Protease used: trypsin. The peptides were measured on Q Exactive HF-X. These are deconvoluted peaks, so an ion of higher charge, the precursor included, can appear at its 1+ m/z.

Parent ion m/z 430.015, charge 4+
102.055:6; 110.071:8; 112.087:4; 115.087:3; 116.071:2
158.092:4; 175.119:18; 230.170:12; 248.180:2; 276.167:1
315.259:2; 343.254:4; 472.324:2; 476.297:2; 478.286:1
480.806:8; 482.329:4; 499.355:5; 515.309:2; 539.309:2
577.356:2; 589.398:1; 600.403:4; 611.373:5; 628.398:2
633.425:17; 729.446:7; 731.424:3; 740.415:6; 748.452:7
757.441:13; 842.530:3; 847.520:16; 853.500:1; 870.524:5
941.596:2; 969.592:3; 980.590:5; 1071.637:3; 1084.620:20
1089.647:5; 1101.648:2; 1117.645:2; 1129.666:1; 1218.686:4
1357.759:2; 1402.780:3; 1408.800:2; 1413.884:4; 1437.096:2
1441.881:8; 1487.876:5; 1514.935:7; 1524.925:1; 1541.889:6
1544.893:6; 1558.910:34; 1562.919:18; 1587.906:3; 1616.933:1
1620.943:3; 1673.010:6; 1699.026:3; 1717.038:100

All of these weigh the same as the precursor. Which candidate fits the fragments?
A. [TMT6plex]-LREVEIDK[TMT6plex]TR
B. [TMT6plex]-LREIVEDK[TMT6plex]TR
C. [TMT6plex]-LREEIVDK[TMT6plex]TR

Option C. Matching the b and y ions to the spectrum gives 12 for A, 12 for B and 16 for C.

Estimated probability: 0.99
Ions assigned: 175.119 (y1), 276.167 (y2), 633.425 (y3), 748.452 (y4), 847.520 (y5), 480.806 (y6++), 1089.647 (y7), 1218.686 (y8), 343.254 (b1), 499.355 (b2), 628.398 (b3), 757.441 (b4), 870.524 (b5), 969.592 (b6), 1084.620 (b7), 1441.881 (b8), 158.092 (y1-NH3), 731.424 (y4-NH3), 1071.637 (y7-H2O), 1357.759 (y9-NH3), 482.329 (b2-NH3), 611.373 (b3-NH3), 740.415 (b4-NH3), 853.500 (b5-NH3), 476.297 (b6-H2O++), 1524.925 (b9-H2O), 315.259 (a1), 600.403 (a3), 729.446 (a4), 842.530 (a5), 941.596 (a6), 1413.884 (a8), 1717.038 (precursor), 102.055 (E immonium), 112.087 (R-NH3 immonium), 230.170 (intact tag)